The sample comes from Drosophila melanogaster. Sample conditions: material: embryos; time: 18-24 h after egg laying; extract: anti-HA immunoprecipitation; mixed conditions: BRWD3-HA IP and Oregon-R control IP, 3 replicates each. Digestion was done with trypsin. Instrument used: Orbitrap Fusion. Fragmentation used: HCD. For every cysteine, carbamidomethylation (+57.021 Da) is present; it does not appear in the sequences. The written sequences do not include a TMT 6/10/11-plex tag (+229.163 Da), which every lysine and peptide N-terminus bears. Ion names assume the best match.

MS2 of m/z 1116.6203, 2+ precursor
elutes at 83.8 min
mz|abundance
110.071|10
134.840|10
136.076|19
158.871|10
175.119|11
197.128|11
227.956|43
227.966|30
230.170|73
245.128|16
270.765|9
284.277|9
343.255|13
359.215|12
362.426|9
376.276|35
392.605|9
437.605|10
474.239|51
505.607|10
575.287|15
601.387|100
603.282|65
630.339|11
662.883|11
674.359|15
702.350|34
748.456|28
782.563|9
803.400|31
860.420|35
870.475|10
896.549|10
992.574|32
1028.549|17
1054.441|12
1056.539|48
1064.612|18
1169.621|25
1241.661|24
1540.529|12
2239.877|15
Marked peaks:
int PV	197.128
intact tag	230.170
int PF	245.128
b1	359.215
y1	376.276
b2	474.239
a3	575.287
y3	601.387
b3	603.282
a4	674.359
b4	702.350
y4	748.456
b5	803.400
b6	860.420
y6	992.574
a8	1028.549
b8	1056.539
b9	1169.621
Plausible peptides:
1. EDEVTGPVIAPFFPQK (prob. 99%)
Chemical formula: C99[13C]8H164N20[15N]2O29; Monoisotopic mass: 2231.2244 Da; Mass error: +0.8 ppm; Intensity explained: 66%; Bond coverage: 12 of 15; Source protein: U5 small nuclear ribonucleoprotein 200 kDa helicase (Brr2, Q9VUV9); Location: 2048-2063; Measured neutral mass: 2231.226 Da